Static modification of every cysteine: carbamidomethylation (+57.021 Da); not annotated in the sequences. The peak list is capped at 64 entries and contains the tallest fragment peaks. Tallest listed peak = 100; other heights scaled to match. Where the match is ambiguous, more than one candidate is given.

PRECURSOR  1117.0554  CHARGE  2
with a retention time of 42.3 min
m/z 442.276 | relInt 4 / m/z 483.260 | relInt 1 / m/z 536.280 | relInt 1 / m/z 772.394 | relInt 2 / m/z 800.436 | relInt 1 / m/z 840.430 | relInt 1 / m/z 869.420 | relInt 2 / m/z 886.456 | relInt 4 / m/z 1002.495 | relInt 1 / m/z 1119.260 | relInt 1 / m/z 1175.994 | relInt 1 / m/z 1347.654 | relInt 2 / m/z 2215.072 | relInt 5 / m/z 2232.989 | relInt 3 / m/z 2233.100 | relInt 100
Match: PLANSAFANPTFDSPFNPGLR (90%)
Modified residues: none | Calculated mass: 2232.0964 Da | Mass error: -0.1 ppm | Share of listed intensity explained: 88% | From protein: Uncharacterized protein (CCNA_03118, A0A0H3CAT4) | Protein positions: 3-23 | Observed mass: 2232.096 Da | Specificity: one end was not made by the enzyme | Residues the ladder does not order: P1-S5, A6-A8, P10-F12, D13-S14, P15-N17, P18-R21
Peaks accounted for:
442.276	y4
483.260	b5
536.280	b6-H2O
772.394	b8
800.436	y7
869.420	b9-NH3
1002.495	y9
1347.654	y12
2233.100	precursor

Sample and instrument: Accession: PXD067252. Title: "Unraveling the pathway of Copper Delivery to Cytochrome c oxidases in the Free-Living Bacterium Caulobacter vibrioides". Species: Caulobacter vibrioides NA1000. Peptides were produced with trypsin as the protease. MS/MS acquired on timsTOF Pro.